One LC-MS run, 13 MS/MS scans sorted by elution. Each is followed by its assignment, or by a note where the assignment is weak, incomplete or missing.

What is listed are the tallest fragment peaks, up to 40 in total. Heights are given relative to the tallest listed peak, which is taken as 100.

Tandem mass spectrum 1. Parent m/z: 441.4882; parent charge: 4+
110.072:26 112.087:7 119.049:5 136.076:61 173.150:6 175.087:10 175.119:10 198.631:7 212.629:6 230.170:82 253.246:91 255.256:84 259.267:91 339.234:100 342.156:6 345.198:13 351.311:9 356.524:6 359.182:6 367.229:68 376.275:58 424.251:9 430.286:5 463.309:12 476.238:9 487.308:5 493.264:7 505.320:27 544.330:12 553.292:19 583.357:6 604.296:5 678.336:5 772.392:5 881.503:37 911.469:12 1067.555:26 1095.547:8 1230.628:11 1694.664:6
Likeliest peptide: (tmt)-HGEW(ox)RPSYEK(tmt) - 70%
Peaks accounted for: 339.234 -> a1; 230.170 -> tag ion; 367.229 -> b1; 136.076 -> Imm-Y; 376.275 -> y1; 505.320 -> y2; 110.072 -> Imm-H; 1067.555 -> a7; 553.292 -> b3; 911.469 -> b5; 424.251 -> b2; 1095.547 -> b7; 112.087 -> Imm-R-NH3; 359.182 -> internal-W(ox)R; 212.629 -> b2^2; 487.308 -> y2-H2O

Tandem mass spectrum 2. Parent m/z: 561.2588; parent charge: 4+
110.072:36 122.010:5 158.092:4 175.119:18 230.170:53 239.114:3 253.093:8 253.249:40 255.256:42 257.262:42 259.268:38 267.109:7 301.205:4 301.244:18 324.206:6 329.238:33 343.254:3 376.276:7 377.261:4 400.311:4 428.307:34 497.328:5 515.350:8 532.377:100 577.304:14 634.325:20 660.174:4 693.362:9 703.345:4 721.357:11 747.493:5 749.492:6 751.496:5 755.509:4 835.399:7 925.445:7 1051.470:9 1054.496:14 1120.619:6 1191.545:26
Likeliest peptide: [+229.1629]-VVC[+45.9877]GSNTDHEC[+45.9877]EN[+0.9840]K[+229.1629]R - 90%
Peaks accounted for: 532.377 -> y2; 230.170 -> tag ion; 110.072 -> Imm-H; 428.307 -> b2; 329.238 -> b1; 1191.545 -> y7; 634.325 -> b4; 175.119 -> y1; 301.244 -> a1; 577.304 -> b3; 721.357 -> b5; 1051.470 -> b8; 693.362 -> a5; 515.350 -> y2-NH3; 253.093 -> internal-DH; 835.399 -> b6; 267.109 -> internal-HE; 925.445 -> y5; 324.206 -> y3^2; 703.345 -> b5-H2O; 400.311 -> a2; 158.092 -> y1-NH3; 239.114 -> internal-HE-CO

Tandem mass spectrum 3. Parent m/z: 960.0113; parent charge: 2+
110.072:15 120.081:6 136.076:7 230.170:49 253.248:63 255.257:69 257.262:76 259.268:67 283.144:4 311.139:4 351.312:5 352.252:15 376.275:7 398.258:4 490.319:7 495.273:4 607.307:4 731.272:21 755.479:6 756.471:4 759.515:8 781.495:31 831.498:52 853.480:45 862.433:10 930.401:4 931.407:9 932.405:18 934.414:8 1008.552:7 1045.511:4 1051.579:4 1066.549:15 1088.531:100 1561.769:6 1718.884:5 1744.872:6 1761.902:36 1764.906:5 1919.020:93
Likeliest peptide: none found

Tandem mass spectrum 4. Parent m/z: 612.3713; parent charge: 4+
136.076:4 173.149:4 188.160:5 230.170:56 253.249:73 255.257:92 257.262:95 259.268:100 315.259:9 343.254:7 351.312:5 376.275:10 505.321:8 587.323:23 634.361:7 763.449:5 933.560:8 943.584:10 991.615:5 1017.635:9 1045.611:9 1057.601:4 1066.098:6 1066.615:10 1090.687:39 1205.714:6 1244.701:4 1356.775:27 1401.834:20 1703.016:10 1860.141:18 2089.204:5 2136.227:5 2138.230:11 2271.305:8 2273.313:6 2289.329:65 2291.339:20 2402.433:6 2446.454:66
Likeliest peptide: (tmt)-VED(me)K(tmt)TPVDVK(tmt)EEK(tmt) - 40%; or (tmt)-VE(me)DK(tmt)TPVDVK(tmt)EEK(tmt) - 30%
Peaks accounted for (first sequence): 2446.454 -> parent; 230.170 -> tag ion; 1090.687 -> y5; 1356.775 -> b8; 587.323 -> b3; 1401.834 -> y8; 1860.141 -> y10; 376.275 -> y1; 505.321 -> y2; 634.361 -> y3; 1205.714 -> y6; 991.615 -> y4

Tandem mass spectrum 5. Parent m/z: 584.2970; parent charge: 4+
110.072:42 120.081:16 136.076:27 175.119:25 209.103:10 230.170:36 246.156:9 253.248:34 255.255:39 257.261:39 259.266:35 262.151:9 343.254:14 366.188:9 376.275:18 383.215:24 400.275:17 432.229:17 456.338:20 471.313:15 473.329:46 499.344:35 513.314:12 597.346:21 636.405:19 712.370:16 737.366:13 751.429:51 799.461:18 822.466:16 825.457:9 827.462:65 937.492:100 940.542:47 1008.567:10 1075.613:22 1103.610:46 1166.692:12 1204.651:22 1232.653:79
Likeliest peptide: [+229.1629]-RQPSELYEC[+45.9877]QLDTIHAR - 90%
Peaks accounted for: 1232.653 -> b8; 827.462 -> b5; 940.542 -> b6; 1103.610 -> b7; 110.072 -> Imm-H; 230.170 -> tag ion; 136.076 -> Imm-Y; 175.119 -> y1; 383.215 -> y3; 1075.613 -> a7; 1204.651 -> a8; 597.346 -> y5; 799.461 -> a5; 712.370 -> y6; 825.457 -> y7; 366.188 -> y3-NH3; 246.156 -> y2

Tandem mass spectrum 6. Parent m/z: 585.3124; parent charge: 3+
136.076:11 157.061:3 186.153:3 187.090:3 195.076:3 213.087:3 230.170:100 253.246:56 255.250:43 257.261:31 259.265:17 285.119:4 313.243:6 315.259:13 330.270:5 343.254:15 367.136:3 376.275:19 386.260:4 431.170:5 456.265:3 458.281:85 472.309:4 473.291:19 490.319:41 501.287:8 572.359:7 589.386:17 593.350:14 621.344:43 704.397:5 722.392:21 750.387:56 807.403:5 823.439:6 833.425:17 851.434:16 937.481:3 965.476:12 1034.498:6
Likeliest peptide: unassigned

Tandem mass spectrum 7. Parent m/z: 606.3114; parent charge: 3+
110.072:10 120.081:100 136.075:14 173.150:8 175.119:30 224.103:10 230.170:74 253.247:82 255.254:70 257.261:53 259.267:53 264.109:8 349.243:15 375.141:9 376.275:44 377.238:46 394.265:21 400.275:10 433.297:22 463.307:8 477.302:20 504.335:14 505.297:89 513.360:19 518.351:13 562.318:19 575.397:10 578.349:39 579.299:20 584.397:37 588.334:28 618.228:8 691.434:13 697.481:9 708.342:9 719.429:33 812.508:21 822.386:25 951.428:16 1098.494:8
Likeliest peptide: (tmt)-FQTLFENEN(-nh3)GHIR - 65%; or (tmt)-FQTLFEN(-nh3)ENGHIR - 5%
Peaks accounted for (first sequence): 120.081 -> Imm-F; 505.297 -> b2; 230.170 -> tag ion; 377.238 -> b1; 578.349 -> a3; 719.429 -> b4; 175.119 -> y1; 588.334 -> b3-H2O; 822.386 -> y7; 477.302 -> a2; 579.299 -> y5; 951.428 -> y8; 349.243 -> a1; 691.434 -> a4; 110.072 -> Imm-H; 708.342 -> y6; 1098.494 -> y9

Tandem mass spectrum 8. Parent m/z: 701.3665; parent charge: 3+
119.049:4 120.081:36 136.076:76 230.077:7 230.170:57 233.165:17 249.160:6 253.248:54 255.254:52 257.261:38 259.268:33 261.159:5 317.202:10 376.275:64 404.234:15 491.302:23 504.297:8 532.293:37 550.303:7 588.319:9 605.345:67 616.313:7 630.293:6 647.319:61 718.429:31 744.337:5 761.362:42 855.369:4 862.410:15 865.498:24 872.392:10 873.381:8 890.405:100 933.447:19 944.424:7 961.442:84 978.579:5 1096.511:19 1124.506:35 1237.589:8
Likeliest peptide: (tmt)-SSQN(deam)NEAYLFINDK(tmt) - 98%
Calculated monoisotopic mass: 2101.0733 Da; Intensity explained: 81%
Peaks accounted for: 890.405 -> b6; 961.442 -> b7; 136.076 -> Imm-Y; 605.345 -> y3; 376.275 -> y1; 647.319 -> b4; 230.170 -> tag ion; 761.362 -> b5; 532.293 -> b3; 120.081 -> Imm-F; 1124.506 -> b8; 718.429 -> y4; 865.498 -> y5; 491.302 -> y2; 933.447 -> a7; 1096.511 -> a8; 233.165 -> internal-LF-CO; 862.410 -> a6; 404.234 -> b2; 872.392 -> b6-H2O; 317.202 -> b1; 588.319 -> y3-NH3; 1237.589 -> b9; 873.381 -> b6-NH3; 504.297 -> a3; 230.077 -> internal-N(deam)N; 630.293 -> b4-NH3; 744.337 -> b5-NH3; 978.579 -> y6; 261.159 -> internal-LF

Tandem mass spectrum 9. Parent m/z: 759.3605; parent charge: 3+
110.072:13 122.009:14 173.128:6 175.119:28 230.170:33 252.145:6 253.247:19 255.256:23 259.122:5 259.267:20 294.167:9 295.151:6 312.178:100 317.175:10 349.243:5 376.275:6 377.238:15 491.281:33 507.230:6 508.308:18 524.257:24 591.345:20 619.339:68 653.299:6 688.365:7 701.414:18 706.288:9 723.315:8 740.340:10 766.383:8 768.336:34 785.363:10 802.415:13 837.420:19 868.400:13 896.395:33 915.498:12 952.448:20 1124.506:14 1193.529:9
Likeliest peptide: [+229.1629]-FNQC[+45.9877]QLDSIN[+0.9840]ALEPDHR - 90%
Peaks accounted for: 312.178 -> y2; 619.339 -> b3; 768.336 -> b4; 896.395 -> b5; 230.170 -> tag ion; 491.281 -> b2; 175.119 -> y1; 524.257 -> y4; 591.345 -> a3; 952.448 -> y8; 837.420 -> y7; 377.238 -> b1; 1124.506 -> b7; 868.400 -> a5; 110.072 -> Imm-H; 740.340 -> a4; 1193.529 -> b8-H2O; 294.167 -> y2-H2O; 766.383 -> y6; 295.151 -> y2-NH3; 507.230 -> y4-NH3; 653.299 -> y5; 349.243 -> a1

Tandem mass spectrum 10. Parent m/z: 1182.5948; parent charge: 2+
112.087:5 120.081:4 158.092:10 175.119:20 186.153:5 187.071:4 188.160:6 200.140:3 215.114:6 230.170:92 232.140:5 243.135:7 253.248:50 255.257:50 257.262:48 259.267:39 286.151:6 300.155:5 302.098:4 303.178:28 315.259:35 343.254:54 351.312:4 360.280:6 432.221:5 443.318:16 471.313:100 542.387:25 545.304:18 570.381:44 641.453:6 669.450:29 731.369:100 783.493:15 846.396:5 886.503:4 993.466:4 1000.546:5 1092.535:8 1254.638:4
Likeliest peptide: [+229.1629]-LQVVNCNGNTVFDGELEAGR - 90%
Peaks accounted for: 471.313 -> b2; 731.369 -> y7; 230.170 -> tag ion; 343.254 -> b1; 570.381 -> b3; 315.259 -> a1; 669.450 -> b4; 303.178 -> y3; 542.387 -> a3; 175.119 -> y1; 545.304 -> y5; 443.318 -> a2; 783.493 -> b5; 158.092 -> y1-NH3; 1092.535 -> y10; 243.135 -> internal-EL; 641.453 -> a4; 286.151 -> y3-NH3; 215.114 -> y2-NH3; 300.155 -> internal-GEL; 1000.546 -> b7; 112.087 -> Imm-R-NH3; 232.140 -> y2; 846.396 -> y8; 432.221 -> y4; 886.503 -> b6; 993.466 -> y9; 187.071 -> internal-GE; 302.098 -> internal-DGE; 120.081 -> Imm-F; 1254.638 -> b10-H2O

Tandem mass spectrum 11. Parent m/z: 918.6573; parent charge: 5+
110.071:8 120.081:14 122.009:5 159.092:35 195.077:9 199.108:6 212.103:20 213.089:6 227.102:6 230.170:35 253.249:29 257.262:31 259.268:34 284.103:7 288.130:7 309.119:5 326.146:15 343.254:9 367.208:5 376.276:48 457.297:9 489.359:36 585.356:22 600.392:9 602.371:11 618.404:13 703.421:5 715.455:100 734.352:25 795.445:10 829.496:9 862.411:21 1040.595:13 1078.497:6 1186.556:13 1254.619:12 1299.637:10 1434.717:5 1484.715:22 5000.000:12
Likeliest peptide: [+229.1629]-LNQC[+45.9877]QLDNINALEPDHRVESEAGLTETWN[-17.0265]PNNPELK[+229.1629] - 15%; or [+229.1629]-LNQC[+45.9877]QLDNIN[-17.0265]ALEPDHRVESEAGLTETWNPNNPELK[+229.1629] - 15%
Peaks accounted for (first sequence): 715.455 -> y4; 376.276 -> y1; 489.359 -> y2; 230.170 -> tag ion; 159.092 -> Imm-W; 734.352 -> b4; 1484.715 -> b11-H2O; 585.356 -> b3; 862.411 -> b5; 212.103 -> internal-PN; 326.146 -> internal-PNN; 1186.556 -> b8-H2O; 618.404 -> y3; 1040.595 -> y7; 1299.637 -> b9-H2O; 343.254 -> b1; 195.077 -> internal-N[-17.0265]P; 600.392 -> y3-H2O; 829.496 -> y5; 457.297 -> b2; 110.071 -> Imm-H; 284.103 -> internal-WN[-17.0265]; 227.102 -> internal-EP; 199.108 -> internal-EP-CO; 213.089 -> internal-PD; 309.119 -> internal-N[-17.0265]PN

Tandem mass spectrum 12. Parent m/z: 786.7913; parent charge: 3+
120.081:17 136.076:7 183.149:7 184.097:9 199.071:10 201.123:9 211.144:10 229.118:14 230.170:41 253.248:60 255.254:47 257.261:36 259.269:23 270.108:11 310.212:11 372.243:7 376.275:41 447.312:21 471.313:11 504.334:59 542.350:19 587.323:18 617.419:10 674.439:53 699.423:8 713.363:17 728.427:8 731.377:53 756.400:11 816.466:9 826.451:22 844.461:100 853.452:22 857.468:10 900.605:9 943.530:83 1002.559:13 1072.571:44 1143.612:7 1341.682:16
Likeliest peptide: (tmt)-LEDGSIVEADTVIIGIGAK(tmt) - 99%
Calculated monoisotopic mass: 2357.3459 Da; Intensity explained: 66%
Peaks accounted for: 844.461 -> b6; 943.530 -> b7; 504.334 -> y3; 731.377 -> b5; 674.439 -> y5; 1072.571 -> b8; 376.275 -> y1; 230.170 -> tag ion; 826.451 -> b6-H2O; 447.312 -> y2; 542.350 -> y9-NH3^2; 587.323 -> b3; 713.363 -> b5-H2O; 1341.682 -> b11-H2O; 229.118 -> internal-VE; 617.419 -> y4; 201.123 -> internal-SI; 900.605 -> y7; 816.466 -> a6; 1143.612 -> b9

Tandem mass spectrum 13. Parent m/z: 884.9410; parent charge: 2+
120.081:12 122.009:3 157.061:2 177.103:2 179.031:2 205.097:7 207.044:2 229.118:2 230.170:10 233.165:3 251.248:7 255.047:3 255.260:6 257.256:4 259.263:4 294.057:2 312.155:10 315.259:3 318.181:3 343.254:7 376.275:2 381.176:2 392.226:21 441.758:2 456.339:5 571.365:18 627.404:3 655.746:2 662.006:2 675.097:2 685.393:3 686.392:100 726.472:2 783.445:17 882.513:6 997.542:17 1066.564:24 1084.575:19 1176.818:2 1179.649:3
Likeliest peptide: [+229.1629]-LLDDPVDSIIFGC[+45.9877]S - 90%
Peaks accounted for: 686.392 -> b4; 1066.564 -> b8-H2O; 1084.575 -> b8; 571.365 -> b3; 783.445 -> b5; 997.542 -> b7; 120.081 -> Imm-F; 312.155 -> internal-DPV; 230.170 -> tag ion; 205.097 -> internal-FG; 343.254 -> b1; 882.513 -> b6; 456.339 -> b2; 315.259 -> a1; 1179.649 -> b9-H2O; 255.047 -> y2; 318.181 -> internal-IFG; 294.057 -> y3-H2O; 177.103 -> internal-FG-CO; 229.118 -> internal-LD

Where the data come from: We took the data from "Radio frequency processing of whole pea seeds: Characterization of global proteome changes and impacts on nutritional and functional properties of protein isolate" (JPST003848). Origin (species): Lathyrus oleraceus subsp. oleraceus. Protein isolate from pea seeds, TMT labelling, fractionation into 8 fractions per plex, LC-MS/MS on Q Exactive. Recorded for this sample: material: seed protein isolate. The sample was digested using trypsin. These spectra were measured on Q Exactive.